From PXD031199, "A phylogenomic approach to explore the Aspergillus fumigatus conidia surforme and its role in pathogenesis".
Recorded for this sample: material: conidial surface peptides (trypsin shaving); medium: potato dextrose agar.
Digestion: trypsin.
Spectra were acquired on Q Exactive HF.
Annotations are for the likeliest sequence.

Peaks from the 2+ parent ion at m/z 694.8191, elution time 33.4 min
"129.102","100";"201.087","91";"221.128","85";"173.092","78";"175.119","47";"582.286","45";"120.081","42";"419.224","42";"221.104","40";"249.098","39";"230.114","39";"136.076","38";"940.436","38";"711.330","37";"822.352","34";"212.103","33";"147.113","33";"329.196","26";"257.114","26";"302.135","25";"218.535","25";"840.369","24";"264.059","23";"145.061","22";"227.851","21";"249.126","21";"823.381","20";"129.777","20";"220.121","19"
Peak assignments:
m/z 147.113: y1+ +K
m/z 419.224: y4+ +SGQ
m/z 582.286: y5+ +Y
m/z 711.330: y6+ +E
m/z 940.436: y8+ +TQ
m/z 201.087: b2+ +AE
m/z 302.135: b3+ +T
m/z 129.102: y1-H2O+
m/z 822.352: y7-NH3+
m/z 173.092: a2+
m/z 145.061: int(SG)
m/z 212.103: int(TQ-H2O)
m/z 230.114: int(TQ)
m/z 120.081: immonium F
m/z 136.076: immonium Y
Peptide: AETFTQEYSGQK
Assignment confidence: 99%
Mods: none | Chemical formula: C60H89N15O23 | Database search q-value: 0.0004 | Measured neutral mass: 1387.624 Da | Order taken from the database: A1-E2, T5-Q6, S9-Q11